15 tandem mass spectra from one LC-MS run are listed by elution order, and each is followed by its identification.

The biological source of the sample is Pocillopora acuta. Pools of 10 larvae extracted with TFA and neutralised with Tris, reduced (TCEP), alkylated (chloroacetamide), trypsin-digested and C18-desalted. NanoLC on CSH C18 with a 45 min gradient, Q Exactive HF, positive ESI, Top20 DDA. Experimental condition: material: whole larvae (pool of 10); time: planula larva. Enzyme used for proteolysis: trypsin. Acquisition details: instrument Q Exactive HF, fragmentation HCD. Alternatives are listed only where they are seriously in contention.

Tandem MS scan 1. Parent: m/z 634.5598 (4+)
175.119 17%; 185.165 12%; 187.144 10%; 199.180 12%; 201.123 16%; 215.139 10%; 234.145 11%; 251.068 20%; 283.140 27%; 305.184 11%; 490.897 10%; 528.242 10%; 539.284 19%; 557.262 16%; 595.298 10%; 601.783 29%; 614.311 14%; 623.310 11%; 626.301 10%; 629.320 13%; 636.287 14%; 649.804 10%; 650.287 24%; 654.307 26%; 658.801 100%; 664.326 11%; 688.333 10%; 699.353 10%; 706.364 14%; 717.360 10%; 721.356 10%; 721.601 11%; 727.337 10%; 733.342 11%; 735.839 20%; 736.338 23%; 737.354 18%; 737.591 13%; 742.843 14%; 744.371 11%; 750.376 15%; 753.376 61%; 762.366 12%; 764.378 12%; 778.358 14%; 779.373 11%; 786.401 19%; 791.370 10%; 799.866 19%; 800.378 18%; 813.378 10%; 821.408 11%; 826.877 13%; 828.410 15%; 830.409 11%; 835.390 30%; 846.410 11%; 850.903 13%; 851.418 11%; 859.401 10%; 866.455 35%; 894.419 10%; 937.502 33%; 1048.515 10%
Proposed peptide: HRKFESESSNNPGQAIVDYAASK (90%)
Mods: none | Calculated mass: 2534.2150 Da | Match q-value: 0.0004 | Precursor neutral mass: 2534.210 Da
Identified fragments: 234.145 = y2, 305.184 = y3, 539.284 = y5, 654.307 = y6, 753.376 = y7, 866.455 = y8, 937.502 = y9, 601.783 = b10²⁺, 658.801 = b11²⁺, 735.839 = b13²⁺, 490.897 = b13³⁺, 799.866 = b14²⁺, 835.390 = b15²⁺, 557.262 = b15³⁺, 649.804 = b11-H2O²⁺, 650.287 = b11-NH3²⁺, 727.337 = b13-NH3²⁺, 826.877 = b15-NH3²⁺, 283.140 = int(PGQ), 736.338 = b13²⁺ iso1

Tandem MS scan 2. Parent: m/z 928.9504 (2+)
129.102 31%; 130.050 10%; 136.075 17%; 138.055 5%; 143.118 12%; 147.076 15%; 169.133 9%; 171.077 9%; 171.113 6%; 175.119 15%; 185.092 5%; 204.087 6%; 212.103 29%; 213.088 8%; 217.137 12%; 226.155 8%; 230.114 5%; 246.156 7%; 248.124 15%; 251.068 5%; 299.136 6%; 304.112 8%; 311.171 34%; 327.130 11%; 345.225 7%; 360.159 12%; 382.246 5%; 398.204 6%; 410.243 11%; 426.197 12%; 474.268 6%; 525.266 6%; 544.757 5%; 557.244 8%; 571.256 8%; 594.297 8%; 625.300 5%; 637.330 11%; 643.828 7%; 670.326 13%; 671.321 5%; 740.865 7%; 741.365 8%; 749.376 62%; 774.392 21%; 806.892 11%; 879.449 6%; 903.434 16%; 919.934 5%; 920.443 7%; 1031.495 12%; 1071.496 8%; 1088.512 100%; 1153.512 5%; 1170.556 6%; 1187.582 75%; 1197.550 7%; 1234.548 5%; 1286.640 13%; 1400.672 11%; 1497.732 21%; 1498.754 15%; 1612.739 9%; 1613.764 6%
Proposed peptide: IMDPNVVGQEHYEVAR (99%)
Mods: none | Calculated mass: 1855.8887 Da | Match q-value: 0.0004 | Precursor neutral mass: 1855.886 Da
Identified fragments: 175.119 = y1, 246.156 = y2, 345.225 = y3, 474.268 = y4, 637.330 = y5, 774.392 = y6, 903.434 = y7, 1031.495 = y8, 1088.512 = y9, 544.757 = y9²⁺, 1187.582 = y10, 594.297 = y10²⁺, 1286.640 = y11, 643.828 = y11²⁺, 1497.732 = y13, 749.376 = y13²⁺, 806.892 = y14²⁺, 360.159 = b3, 571.256 = b5, 670.326 = b6, 1071.496 = y9-NH3, 1170.556 = y10-NH3, 740.865 = y13-NH3²⁺, 217.137 = a2, 920.443 = parent-NH3²⁺, 143.118 = int(VA-CO), 171.113 = int(VA), 185.092 = int(DP-CO), 212.103 = int(PN), 213.088 = int(DP), 311.171 = int(PNV), 327.130 = int(DPN), 410.243 = int(PNVV), 426.197 = int(DPNV), 136.075 = immonium Y, 741.365 = y13-NH3²⁺ iso1

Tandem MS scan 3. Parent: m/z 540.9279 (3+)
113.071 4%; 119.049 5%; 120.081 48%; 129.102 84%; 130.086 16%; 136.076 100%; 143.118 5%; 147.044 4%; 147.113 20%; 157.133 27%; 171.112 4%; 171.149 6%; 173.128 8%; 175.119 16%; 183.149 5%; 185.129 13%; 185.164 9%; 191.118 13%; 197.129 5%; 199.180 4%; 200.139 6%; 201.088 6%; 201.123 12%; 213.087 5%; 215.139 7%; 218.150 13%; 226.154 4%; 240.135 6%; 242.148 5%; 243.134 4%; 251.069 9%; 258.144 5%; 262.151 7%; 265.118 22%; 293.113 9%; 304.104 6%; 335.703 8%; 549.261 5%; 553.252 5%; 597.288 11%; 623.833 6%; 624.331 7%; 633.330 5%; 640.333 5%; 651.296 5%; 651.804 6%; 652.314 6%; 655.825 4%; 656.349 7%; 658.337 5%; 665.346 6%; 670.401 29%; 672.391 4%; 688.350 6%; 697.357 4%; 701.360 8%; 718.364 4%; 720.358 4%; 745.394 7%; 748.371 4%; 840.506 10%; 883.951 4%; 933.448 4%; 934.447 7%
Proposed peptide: YEEM(+15.99)AEFM(+15.99)KLVAK (90%)
Mods: oxidation on M4 and oxidation on M8 | Calculated mass: 1619.7575 Da | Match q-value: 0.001 | Precursor neutral mass: 1619.762 Da
Identified fragments: 147.113 = y1, 218.150 = y2, 293.113 = b2, 129.102 = y1-H2O, 130.086 = y1-NH3, 200.139 = y2-H2O, 201.123 = y2-NH3, 655.825 = y11-H2O²⁺, 720.358 = y12-H2O²⁺, 265.118 = a2, 120.081 = immonium F, 136.076 = immonium Y

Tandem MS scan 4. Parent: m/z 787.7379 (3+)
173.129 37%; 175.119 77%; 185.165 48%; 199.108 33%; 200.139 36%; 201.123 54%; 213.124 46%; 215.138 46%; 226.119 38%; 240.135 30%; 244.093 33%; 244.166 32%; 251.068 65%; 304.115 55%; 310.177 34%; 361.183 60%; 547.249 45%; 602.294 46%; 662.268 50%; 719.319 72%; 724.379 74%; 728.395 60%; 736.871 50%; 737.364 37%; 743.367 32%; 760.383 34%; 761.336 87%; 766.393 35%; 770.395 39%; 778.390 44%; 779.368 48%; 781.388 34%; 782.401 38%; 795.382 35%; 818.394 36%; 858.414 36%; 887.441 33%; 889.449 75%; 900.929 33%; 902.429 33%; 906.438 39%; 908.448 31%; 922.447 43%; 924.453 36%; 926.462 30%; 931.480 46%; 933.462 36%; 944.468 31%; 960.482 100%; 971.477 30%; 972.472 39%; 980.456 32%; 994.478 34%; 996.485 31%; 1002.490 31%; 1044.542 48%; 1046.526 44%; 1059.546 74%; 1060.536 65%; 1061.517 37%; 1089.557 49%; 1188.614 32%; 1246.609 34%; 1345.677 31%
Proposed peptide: VGLTFKNEPNCVVAKVDADGER (90%)
Precursor neutral mass: 2360.192 Da
Identified fragments: 175.119 = y1, 361.183 = y3, 547.249 = y5, 662.268 = y6, 761.336 = y7, 889.449 = y8, 960.482 = y9, 1059.546 = y10, 858.414 = y16²⁺, 922.447 = y17²⁺, 1046.526 = y19²⁺, 602.294 = b11²⁺, 736.871 = b14²⁺, 244.093 = int(ADG)

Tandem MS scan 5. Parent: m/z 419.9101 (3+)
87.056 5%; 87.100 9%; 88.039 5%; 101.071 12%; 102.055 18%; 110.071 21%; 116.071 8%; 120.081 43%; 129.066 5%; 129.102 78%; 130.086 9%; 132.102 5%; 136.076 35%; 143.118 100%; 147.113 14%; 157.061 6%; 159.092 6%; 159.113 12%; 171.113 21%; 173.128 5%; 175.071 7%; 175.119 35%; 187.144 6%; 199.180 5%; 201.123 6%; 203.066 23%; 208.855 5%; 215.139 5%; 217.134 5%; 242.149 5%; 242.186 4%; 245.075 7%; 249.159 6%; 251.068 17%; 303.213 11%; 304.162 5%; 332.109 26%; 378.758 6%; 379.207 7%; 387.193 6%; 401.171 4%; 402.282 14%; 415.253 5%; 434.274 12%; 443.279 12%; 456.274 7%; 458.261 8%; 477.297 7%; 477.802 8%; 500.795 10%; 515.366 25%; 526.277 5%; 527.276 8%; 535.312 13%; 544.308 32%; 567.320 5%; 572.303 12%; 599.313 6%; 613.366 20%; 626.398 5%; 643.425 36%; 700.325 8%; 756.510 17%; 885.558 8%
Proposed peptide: GLSDELQLVKR (99%)
Mods: none | Calculated mass: 1256.7089 Da | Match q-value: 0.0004 | Precursor neutral mass: 1256.708 Da
Identified fragments: 175.119 = y1, 303.213 = y2, 402.282 = y3, 515.366 = y4, 643.425 = y5, 756.510 = y6, 378.758 = y6²⁺, 885.558 = y7, 443.279 = y7²⁺, 500.795 = y8²⁺, 544.308 = y9²⁺, 171.113 = b2, 626.398 = y5-NH3, 434.274 = y7-H2O²⁺, 143.118 = a2, 332.109 = int(SDE), 88.039 = immonium D, 101.071 = immonium Q, 102.055 = immonium E

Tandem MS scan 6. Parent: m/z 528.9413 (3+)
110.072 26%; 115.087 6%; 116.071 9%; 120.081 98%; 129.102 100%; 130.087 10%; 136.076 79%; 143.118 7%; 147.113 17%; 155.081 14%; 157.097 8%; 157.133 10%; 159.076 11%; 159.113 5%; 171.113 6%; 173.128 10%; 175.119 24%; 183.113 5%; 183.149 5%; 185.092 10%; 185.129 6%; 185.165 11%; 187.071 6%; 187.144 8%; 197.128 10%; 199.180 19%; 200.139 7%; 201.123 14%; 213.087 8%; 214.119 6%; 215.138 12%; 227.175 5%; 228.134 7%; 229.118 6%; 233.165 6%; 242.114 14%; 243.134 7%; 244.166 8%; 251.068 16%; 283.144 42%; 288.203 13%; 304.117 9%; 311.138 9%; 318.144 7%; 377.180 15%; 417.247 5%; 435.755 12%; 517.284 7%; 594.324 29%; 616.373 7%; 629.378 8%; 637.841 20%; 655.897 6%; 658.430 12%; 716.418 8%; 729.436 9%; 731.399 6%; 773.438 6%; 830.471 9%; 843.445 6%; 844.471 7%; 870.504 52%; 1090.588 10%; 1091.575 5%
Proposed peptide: FYSPGYPDKLLER (98%)
Mods: none | Calculated mass: 1583.7984 Da | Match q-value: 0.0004 | Precursor neutral mass: 1583.802 Da
Identified fragments: 175.119 = y1, 417.247 = y3, 658.430 = y5, 870.504 = y7, 435.755 = y7²⁺, 517.284 = y8²⁺, 1090.588 = y9, 594.324 = y10²⁺, 637.841 = y11²⁺, 311.138 = b2, 283.144 = a2, 155.081 = int(PG), 157.097 = int(SP-CO), 185.092 = int(SP), 199.180 = int(LL-CO), 213.087 = int(PD), 215.138 = int(LE-CO), 227.175 = int(LL), 242.114 = int(SPG), 243.134 = int(LE), 318.144 = int(PGY), 120.081 = immonium F, 136.076 = immonium Y

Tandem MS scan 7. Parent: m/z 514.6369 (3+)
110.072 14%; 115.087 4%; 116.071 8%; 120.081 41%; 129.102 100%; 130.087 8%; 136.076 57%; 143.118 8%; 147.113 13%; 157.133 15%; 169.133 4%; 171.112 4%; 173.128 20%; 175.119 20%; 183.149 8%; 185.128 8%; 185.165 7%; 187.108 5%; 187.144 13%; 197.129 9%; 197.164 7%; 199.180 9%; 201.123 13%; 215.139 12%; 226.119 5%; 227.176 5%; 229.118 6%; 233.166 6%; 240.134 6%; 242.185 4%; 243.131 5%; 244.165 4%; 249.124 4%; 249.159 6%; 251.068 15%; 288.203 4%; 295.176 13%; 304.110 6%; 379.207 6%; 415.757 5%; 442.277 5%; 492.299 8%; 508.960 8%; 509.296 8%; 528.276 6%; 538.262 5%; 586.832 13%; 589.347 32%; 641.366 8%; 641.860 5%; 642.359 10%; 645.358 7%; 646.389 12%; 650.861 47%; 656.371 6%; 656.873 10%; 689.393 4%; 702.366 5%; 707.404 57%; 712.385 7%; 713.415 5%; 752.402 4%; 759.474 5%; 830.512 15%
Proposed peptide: KLQALRDMANLLR (90%)
Mods: none | Calculated mass: 1540.8872 Da | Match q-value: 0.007 | Precursor neutral mass: 1540.889 Da
Identified fragments: 175.119 = y1, 288.203 = y2, 586.832 = y10²⁺, 650.861 = y11²⁺, 707.404 = y12²⁺, 242.185 = b2, 641.860 = y11-H2O²⁺, 508.960 = parent-NH3³⁺, 509.296 = parent-NH3³⁺ iso1

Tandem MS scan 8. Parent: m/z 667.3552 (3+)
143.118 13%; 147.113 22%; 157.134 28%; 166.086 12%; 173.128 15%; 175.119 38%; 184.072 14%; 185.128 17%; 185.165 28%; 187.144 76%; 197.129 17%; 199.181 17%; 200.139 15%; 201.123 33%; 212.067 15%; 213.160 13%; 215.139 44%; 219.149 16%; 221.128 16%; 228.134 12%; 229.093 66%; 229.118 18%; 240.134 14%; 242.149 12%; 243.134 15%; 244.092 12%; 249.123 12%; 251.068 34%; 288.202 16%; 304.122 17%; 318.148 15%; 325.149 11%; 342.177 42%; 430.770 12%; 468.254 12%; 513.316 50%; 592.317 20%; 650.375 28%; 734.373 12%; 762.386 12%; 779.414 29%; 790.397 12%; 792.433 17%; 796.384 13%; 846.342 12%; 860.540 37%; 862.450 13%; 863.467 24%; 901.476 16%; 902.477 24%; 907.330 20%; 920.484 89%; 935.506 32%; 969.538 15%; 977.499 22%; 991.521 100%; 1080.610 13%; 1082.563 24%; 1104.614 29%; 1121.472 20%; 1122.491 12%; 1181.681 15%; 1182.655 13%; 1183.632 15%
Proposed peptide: LAQDYEVTGYPTLKVFR (90%)
Mods: none | Calculated mass: 1999.0415 Da | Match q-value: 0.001 | Precursor neutral mass: 1999.044 Da
Identified fragments: 175.119 = y1, 860.540 = y7, 430.770 = y7²⁺, 1080.610 = y9, 1181.681 = y10, 185.128 = b2, 790.397 = b14²⁺, 1122.491 = b10-H2O, 157.134 = a2

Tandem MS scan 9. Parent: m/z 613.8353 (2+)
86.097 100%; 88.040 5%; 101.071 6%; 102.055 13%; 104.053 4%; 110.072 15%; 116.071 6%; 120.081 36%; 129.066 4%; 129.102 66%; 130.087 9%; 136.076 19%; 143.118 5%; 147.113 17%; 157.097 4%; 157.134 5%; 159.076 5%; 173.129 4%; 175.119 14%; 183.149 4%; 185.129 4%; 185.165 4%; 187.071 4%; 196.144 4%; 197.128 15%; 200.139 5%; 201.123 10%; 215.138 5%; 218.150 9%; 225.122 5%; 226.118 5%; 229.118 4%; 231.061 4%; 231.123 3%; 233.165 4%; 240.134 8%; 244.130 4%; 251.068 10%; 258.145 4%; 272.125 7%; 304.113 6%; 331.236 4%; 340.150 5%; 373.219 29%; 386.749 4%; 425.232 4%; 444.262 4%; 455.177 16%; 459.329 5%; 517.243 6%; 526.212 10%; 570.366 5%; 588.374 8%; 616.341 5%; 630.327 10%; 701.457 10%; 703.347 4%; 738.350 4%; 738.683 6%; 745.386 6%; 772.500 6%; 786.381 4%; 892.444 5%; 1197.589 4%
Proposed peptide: (-17.03)-QLDDALEKLAK (99%)
Mods: cyclisation to pyroglutamate on the N-terminus | Calculated mass: 1225.6554 Da | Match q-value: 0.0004 | Precursor neutral mass: 1225.656 Da
Identified fragments: 147.113 = y1, 218.150 = y2, 331.236 = y3, 459.329 = y4, 588.374 = y5, 701.457 = y6, 772.500 = y7, 386.749 = y7²⁺, 444.262 = y8²⁺, 225.122 = b2, 340.150 = b3, 455.177 = b4, 526.212 = b5, 129.102 = y1-H2O, 130.087 = y1-NH3, 200.139 = y2-H2O, 201.123 = y2-NH3, 570.366 = y5-H2O, 197.128 = a2, 86.097 = immonium L/I, 88.040 = immonium D, 101.071 = immonium Q, 102.055 = immonium E

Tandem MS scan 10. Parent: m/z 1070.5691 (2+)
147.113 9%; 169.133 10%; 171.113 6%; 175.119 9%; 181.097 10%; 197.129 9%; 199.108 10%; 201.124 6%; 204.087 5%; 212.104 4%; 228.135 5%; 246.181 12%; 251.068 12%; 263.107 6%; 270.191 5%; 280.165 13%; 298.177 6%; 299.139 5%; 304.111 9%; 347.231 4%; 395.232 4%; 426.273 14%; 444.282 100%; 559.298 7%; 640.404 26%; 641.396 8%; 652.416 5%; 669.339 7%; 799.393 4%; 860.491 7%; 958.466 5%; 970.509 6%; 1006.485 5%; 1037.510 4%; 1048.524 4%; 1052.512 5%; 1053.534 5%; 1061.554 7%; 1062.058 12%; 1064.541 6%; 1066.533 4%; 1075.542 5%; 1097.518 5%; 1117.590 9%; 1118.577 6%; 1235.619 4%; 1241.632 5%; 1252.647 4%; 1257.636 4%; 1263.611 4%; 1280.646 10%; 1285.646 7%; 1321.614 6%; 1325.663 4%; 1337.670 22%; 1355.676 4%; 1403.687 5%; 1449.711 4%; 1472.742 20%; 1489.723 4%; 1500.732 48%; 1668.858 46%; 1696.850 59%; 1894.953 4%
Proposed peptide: RIPVSVTCNFYGYPVPTVK (90%)
Precursor neutral mass: 2139.124 Da
Identified fragments: 147.113 = y1, 246.181 = y2, 347.231 = y3, 444.282 = y4, 640.404 = y6, 860.491 = y8, 270.191 = b2, 652.416 = b6, 970.509 = b9, 1117.590 = b10, 559.298 = b10²⁺, 1280.646 = b11, 1337.670 = b12, 669.339 = b12²⁺, 1500.732 = b13, 799.393 = b14²⁺, 1696.850 = b15, 1894.953 = b17, 426.273 = y4-H2O, 1263.611 = b11-NH3, 1252.647 = a11, 1472.742 = a13, 1668.858 = a15, 1061.554 = parent-H2O²⁺, 1062.058 = parent-NH3²⁺, 169.133 = int(PV-CO), 171.113 = int(PT-CO), 181.097 = int(PT-H2O), 197.129 = int(PV), 199.108 = int(PT), 201.124 = int(VT), 280.165 = int(VPT-H2O), 298.177 = int(VPT), 395.232 = int(PVPT)

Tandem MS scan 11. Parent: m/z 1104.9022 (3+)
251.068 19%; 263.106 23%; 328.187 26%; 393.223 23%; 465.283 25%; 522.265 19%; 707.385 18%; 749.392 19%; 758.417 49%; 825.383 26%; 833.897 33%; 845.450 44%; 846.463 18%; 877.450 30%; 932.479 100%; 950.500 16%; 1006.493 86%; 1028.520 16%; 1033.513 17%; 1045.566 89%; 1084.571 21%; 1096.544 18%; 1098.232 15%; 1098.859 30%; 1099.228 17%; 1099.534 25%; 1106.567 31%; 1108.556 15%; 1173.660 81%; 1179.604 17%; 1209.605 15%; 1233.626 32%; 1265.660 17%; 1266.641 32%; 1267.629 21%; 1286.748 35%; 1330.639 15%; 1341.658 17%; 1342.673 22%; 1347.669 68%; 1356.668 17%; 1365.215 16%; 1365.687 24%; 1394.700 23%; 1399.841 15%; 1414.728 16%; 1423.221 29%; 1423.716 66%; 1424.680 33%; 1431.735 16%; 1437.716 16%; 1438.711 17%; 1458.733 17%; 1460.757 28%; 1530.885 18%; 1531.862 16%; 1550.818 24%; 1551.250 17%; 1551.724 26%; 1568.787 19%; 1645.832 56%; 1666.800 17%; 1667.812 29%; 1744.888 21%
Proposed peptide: LVDAGQSLNDDQKLAVGQLNQVEQNLEFAR (90%)
Mods: none | Calculated mass: 3311.6746 Da | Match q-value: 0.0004 | Precursor neutral mass: 3311.685 Da
Identified fragments: 393.223 = y3, 522.265 = y4, 749.392 = y6, 877.450 = y7, 1006.493 = y8, 1233.626 = y10, 1347.669 = y11, 1460.757 = y12, 1645.832 = y14, 1744.888 = y15, 328.187 = b3, 1568.787 = b15, 1330.639 = y11-NH3, 1084.571 = y19-NH3²⁺, 1356.668 = y24-NH3²⁺, 1209.605 = b23-H2O²⁺, 1099.228 = parent-NH3³⁺

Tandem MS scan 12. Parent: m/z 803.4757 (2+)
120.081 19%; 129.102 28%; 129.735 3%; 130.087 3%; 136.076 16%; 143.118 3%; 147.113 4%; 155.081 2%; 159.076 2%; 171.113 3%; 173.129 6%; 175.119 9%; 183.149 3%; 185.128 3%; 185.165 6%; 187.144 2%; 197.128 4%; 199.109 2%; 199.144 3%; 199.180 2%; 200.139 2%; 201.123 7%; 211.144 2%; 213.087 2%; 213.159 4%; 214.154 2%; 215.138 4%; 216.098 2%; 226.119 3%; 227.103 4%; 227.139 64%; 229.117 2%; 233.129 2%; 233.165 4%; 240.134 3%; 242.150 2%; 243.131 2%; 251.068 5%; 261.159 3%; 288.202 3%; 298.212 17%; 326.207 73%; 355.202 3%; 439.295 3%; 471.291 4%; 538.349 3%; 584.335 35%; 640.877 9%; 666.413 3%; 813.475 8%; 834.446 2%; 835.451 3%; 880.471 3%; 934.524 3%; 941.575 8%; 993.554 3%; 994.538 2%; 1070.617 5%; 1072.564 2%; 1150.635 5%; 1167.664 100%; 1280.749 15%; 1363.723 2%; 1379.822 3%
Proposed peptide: (+42.01)-ALVIPEKFQHILR (99%)
Mods: acetylation on the N-terminus | Calculated mass: 1604.9402 Da | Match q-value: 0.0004 | Precursor neutral mass: 1604.937 Da
Identified fragments: 175.119 = y1, 288.202 = y2, 538.349 = y4, 666.413 = y5, 813.475 = y6, 941.575 = y7, 471.291 = y7²⁺, 1070.617 = y8, 1167.664 = y9, 584.335 = y9²⁺, 1280.749 = y10, 640.877 = y10²⁺, 1379.822 = y11, 227.139 = b2, 326.207 = b3, 439.295 = b4, 1150.635 = y9-NH3, 199.144 = a2, 298.212 = a3, 183.149 = int(IP-CO), 185.165 = int(LV-CO), 199.109 = int(PE-CO), 211.144 = int(IP), 213.159 = int(LV), 227.103 = int(PE), 120.081 = immonium F

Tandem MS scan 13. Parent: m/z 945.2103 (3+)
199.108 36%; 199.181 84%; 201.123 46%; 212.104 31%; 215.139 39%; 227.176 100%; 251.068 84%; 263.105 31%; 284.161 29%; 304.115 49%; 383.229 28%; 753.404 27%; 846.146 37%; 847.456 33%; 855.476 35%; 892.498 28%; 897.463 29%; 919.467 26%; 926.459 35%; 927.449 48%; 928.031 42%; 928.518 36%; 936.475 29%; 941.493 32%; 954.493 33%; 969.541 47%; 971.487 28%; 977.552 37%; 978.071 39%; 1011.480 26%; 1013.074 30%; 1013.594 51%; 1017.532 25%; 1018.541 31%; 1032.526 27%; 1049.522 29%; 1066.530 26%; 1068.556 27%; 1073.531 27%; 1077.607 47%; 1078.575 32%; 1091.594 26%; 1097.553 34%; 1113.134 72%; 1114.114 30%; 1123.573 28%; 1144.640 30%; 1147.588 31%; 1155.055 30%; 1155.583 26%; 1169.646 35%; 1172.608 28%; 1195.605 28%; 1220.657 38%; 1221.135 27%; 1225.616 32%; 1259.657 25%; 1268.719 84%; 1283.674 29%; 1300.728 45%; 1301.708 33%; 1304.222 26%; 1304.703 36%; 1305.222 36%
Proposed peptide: ILAPTLAEAVALLQEGVSPKDLDKLTK (90%)
Mods: none | Calculated mass: 2832.6212 Da | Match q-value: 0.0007 | Precursor neutral mass: 2832.609 Da
Identified fragments: 1144.640 = y10, 1300.728 = y12, 892.498 = y16²⁺, 928.031 = y17²⁺, 977.552 = y18²⁺, 1013.074 = y19²⁺, 1077.607 = y20²⁺, 1113.134 = y21²⁺, 1169.646 = y22²⁺, 1268.719 = y24²⁺, 1304.222 = y25²⁺, 227.176 = b2, 199.181 = a2, 284.161 = int(VSP)

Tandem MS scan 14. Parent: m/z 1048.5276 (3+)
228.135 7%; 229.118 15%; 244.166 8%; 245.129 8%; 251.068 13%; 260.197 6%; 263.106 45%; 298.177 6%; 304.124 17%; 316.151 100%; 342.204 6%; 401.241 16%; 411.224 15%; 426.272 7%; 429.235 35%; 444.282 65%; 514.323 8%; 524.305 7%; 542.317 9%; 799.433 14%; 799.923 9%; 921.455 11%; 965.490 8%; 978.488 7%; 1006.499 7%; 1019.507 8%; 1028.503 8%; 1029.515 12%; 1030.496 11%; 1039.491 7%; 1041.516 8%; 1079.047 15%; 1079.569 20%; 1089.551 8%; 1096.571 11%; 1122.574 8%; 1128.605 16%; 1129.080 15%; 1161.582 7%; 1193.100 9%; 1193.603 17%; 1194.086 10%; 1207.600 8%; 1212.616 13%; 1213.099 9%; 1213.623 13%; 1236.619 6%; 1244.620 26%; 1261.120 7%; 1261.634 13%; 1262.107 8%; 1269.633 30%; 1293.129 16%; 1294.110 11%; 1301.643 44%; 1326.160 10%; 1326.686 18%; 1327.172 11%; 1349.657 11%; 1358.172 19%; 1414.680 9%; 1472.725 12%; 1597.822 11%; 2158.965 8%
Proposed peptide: SLDLLNCEVTTIEDYRAEIFNM[+15.9949]IPSLK (90%)
Precursor neutral mass: 3142.561 Da
Identified fragments: 260.197 = y2, 444.282 = y4, 1597.822 = y13, 799.433 = y13²⁺, 921.455 = y15²⁺, 1079.047 = y18²⁺, 1128.605 = y19²⁺, 1193.100 = y20²⁺, 1244.620 = y21²⁺, 1301.643 = y22²⁺, 1358.172 = y23²⁺, 316.151 = b3, 429.235 = b4, 542.317 = b5, 1294.110 = b22²⁺, 426.272 = y4-H2O, 1261.634 = y11-NH3, 1019.507 = y17-H2O²⁺, 1212.616 = y21-CH4SO²⁺, 1269.633 = y22-CH4SO²⁺, 1293.129 = y22-NH3²⁺, 1349.657 = y23-NH3²⁺, 411.224 = b4-H2O, 524.305 = b5-H2O, 1414.680 = b13-NH3, 401.241 = a4, 514.323 = a5, 228.135 = int(LN), 229.118 = int(LD), 298.177 = int(IPS), 342.204 = int(LDL), 1193.603 = y20²⁺ iso1

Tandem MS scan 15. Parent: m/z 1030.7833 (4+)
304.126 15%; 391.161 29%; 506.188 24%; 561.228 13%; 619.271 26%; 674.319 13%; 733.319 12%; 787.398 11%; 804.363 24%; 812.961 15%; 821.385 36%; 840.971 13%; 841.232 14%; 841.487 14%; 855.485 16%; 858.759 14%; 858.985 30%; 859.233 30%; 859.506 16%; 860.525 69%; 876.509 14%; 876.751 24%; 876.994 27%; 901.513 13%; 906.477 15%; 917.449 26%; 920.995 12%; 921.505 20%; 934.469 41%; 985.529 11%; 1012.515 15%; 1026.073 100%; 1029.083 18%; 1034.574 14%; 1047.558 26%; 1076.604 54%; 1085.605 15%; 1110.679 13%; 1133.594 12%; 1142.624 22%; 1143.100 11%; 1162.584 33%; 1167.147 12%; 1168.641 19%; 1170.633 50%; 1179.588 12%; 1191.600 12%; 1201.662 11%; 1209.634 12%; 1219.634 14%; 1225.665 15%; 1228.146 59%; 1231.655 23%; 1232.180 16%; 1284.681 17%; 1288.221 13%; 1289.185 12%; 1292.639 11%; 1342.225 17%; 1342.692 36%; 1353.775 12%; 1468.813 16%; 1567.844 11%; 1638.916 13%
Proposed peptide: FLLDNM(+15.99)AIIDFQDLDGMTPLMAAVDKDHLPTAAFLLK (90%)
Mods: oxidation on M6 | Calculated mass: 4119.0771 Da | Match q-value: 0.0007 | Precursor neutral mass: 4119.104 Da
Identified fragments: 860.525 = y8, 1110.679 = y10, 1353.775 = y12, 1468.813 = y13, 1638.916 = y15, 855.485 = y16²⁺, 920.995 = y17²⁺, 1026.073 = y19²⁺, 1076.604 = y20²⁺, 1170.633 = y22²⁺, 1228.146 = y23²⁺, 1284.681 = y24²⁺, 821.385 = b7, 934.469 = b8, 1047.558 = b9, 1162.584 = b10, 1133.594 = y21-NH3²⁺, 1219.634 = y23-NH3²⁺, 733.319 = b6-NH3, 804.363 = b7-NH3, 917.449 = b8-NH3, 1292.639 = b11-NH3, 906.477 = a8, 391.161 = int(DFQ), 506.188 = int(DFQD), 921.505 = y17²⁺ iso1